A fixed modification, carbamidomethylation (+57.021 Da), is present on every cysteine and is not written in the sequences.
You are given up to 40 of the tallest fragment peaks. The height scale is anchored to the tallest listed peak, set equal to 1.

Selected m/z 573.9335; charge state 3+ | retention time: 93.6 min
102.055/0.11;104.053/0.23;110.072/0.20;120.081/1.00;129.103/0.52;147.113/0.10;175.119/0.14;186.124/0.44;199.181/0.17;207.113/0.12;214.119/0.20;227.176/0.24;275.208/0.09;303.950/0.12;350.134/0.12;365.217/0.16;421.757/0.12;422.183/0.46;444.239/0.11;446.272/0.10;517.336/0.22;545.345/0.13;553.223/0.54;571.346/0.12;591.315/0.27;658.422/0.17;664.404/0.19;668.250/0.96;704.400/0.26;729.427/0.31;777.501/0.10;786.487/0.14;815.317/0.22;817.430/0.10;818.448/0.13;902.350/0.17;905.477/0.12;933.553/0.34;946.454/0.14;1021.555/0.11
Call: KISDFLNSFDMSCR
Confidence: 99%
Next best: none found
Molecular formula: C73H114N20O24S2
Calculated mass: 1718.7756 Da
Share of listed intensity explained: 49%
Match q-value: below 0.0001
Order taken from the database: K1-F5, S12-C13
Annotated peaks:
175.119  y1
422.183  y3
553.223  y4
668.250  y5
815.317  y6
902.350  y7
591.315  b5
704.400  b6
818.448  b7
905.477  b8
350.134  internal SDF
104.053  Imm-M
120.081  Imm-F

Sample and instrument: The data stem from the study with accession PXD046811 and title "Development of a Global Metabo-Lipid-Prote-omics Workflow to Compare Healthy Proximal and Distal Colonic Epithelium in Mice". Material from Mus musculus was analysed. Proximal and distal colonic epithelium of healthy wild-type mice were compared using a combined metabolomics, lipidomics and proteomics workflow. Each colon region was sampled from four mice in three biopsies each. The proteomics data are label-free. Conditions of this sample: genotype: wild type; health: healthy. The peptides come from proteins digested with trypsin. Fragmentation: HCD; instrument: Q Exactive HF-X.